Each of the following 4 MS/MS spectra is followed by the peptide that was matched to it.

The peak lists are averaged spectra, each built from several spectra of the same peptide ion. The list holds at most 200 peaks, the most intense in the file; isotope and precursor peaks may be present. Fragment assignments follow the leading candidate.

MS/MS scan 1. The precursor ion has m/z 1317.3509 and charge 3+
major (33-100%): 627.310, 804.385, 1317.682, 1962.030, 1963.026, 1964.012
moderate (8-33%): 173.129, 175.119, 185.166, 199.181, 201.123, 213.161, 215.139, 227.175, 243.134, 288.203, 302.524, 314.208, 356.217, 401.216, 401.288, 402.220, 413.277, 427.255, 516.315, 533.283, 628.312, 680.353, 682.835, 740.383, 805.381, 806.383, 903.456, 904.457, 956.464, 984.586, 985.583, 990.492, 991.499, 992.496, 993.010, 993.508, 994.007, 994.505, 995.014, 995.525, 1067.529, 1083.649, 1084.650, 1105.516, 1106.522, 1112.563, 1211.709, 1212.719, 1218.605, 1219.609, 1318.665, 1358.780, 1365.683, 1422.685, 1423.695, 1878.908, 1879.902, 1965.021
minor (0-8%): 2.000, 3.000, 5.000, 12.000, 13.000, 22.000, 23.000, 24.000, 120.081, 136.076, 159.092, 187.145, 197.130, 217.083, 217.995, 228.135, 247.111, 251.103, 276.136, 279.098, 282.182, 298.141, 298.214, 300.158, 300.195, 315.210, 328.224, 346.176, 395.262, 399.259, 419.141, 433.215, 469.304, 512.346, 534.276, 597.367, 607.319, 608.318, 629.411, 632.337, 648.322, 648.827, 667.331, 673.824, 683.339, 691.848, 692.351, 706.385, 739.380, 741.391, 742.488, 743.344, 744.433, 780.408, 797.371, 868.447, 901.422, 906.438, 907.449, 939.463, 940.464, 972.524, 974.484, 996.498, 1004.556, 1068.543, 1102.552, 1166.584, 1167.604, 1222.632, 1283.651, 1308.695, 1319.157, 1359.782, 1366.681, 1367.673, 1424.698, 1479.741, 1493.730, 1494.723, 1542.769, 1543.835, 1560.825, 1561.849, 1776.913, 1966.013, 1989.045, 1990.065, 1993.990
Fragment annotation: 175.119 = y1 | 804.385 = y6 | 903.456 = y7 | 974.484 = y8 | 1102.552 = y9 | 300.158 = b3 | 597.367 = b6 | 744.433 = b7 | 972.524 = b9 | 120.081 = imm. F | 159.092 = imm. W | 805.381 = y6 isotope | 806.383 = y6 2nd isotope | 904.457 = y7 isotope
Interpretation: LADLIAFNNVVPAVNQVEVNPFNQQLQAVPWMQSR [0.90]

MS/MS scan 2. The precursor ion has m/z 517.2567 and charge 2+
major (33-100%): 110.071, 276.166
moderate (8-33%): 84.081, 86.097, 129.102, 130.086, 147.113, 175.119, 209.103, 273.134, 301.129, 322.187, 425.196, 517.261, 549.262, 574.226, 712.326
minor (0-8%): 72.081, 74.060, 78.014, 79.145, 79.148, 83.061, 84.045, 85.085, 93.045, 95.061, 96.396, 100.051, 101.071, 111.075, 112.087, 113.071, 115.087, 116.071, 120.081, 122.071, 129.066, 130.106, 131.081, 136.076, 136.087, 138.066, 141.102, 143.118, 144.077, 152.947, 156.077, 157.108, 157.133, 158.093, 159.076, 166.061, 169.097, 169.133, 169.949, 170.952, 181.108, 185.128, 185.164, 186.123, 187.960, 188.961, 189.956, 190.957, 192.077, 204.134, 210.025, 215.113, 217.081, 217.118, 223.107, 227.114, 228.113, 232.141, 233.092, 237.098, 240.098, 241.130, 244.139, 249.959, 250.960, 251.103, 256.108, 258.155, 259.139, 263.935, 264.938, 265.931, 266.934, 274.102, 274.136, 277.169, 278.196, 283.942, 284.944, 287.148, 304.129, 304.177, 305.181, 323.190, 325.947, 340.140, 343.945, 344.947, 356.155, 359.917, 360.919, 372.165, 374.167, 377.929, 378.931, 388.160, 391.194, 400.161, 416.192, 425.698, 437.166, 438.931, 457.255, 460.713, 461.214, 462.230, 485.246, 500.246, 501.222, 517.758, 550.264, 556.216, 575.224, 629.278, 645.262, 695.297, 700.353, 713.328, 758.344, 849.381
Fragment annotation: 175.119 = y1 | 276.166 = y2 | 391.194 = y3 | 462.230 = y4 | 549.262 = y5 | 712.326 = y6 | 849.381 = y7 | 425.196 = y7(2+) | 460.713 = y8(2+) | 185.128 = b2 | 322.187 = b3 | 485.246 = b4 | 758.344 = b7 | 157.108 = y1-H2O | 158.093 = y1-NH3 | 258.155 = y2-H2O | 259.139 = y2-NH3 | 374.167 = y3-NH3 | 223.107 = y4-NH3(2+) | 695.297 = y6-NH3 | 416.192 = y7-H2O(2+) | 304.177 = b3-H2O | 157.133 = a2 | 457.255 = a4 | 517.261 = parent(2+) | 131.081 = internal SA-CO | 159.076 = internal SA | 181.108 = internal AH-CO | 209.103 = internal AH | 217.081 = internal DT | 233.092 = internal YS-H2O | 251.103 = internal YS | 273.134 = internal HY-CO | 274.102 = internal SAD | 301.129 = internal HY | 372.165 = internal AHY | 388.160 = internal HYS | 437.166 = internal YSAD | 74.060 = imm. T | 86.097 = imm. L/I | 110.071 = imm. H | 112.087 = imm. R-NH3 | 136.076 = imm. Y | 111.075 = imm. H isotope | 274.136 = internal HY-CO isotope | 277.169 = y2 isotope | 305.181 = b3-H2O isotope | 323.190 = b3 isotope | 425.698 = y7(2+) isotope | 461.214 = y8(2+) isotope | 517.758 = parent(2+) isotope | 550.264 = y5 isotope | 713.328 = y6 isotope
Interpretation: LAHYSADTR [0.99]

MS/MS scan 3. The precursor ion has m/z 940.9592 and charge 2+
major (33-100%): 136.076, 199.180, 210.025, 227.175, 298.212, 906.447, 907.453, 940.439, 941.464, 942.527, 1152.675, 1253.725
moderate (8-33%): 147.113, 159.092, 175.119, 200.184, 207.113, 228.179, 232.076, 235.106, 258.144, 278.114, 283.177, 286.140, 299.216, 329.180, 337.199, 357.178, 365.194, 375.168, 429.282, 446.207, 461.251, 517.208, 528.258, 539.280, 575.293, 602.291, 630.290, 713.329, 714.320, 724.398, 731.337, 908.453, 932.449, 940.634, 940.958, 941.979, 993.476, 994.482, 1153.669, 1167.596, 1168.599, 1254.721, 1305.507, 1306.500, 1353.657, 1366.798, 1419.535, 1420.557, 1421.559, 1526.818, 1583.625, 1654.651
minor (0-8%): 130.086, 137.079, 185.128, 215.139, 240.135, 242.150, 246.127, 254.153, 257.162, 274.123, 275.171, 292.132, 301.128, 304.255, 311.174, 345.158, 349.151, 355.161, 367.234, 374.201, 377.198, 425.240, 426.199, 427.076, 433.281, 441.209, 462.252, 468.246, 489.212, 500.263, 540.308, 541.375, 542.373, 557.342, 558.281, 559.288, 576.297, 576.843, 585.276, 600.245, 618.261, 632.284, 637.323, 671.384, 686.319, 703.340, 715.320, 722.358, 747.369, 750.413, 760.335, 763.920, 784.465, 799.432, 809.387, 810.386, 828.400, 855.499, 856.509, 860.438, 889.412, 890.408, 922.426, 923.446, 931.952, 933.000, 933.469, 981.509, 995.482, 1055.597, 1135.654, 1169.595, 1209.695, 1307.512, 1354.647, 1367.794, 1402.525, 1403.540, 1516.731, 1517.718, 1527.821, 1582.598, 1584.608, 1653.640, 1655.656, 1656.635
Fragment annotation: 175.119 = y1 | 1167.596 = y10 | 1353.657 = y12 | 1516.731 = y13 | 365.194 = b4 | 528.258 = b5 | 585.276 = b6 | 714.320 = b7 | 377.198 = y3-H2O | 337.199 = a4 | 500.263 = a5 | 686.319 = a7 | 931.952 = parent-H2O(2+) | 932.449 = parent-NH3(2+) | 940.958 = parent(2+) | 136.076 = imm. Y | 137.079 = imm. Y isotope | 715.320 = b7 isotope | 1168.599 = y10 isotope | 1169.595 = y10 2nd isotope | 1354.647 = y12 isotope | 1517.718 = y13 isotope
Interpretation: LGGHYGEPGMQLFVYGR [0.90]

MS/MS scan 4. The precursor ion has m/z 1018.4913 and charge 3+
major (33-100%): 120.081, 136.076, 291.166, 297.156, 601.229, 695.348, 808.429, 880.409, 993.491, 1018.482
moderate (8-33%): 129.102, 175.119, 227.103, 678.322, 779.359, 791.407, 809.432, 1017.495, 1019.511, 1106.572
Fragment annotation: 291.166 = y3 | 779.359 = y7 | 880.409 = y8 | 993.491 = y9 | 1106.572 = y10 | 695.348 = b8 | 808.429 = b9 | 129.102 = y1-H2O | 678.322 = b8-NH3 | 791.407 = b9-NH3 | 1018.482 = parent(3+) | 227.103 = internal PE | 297.156 = internal PAQ | 601.229 = internal PEMQD | 120.081 = imm. F | 136.076 = imm. Y | 809.432 = b9 isotope
Interpretation: LGGGNPAQIPEMQDYFQTLLTDMLESGK [0.90]

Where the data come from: The sample analysed here came from Escherichia coli. Fragmentation used: HCD.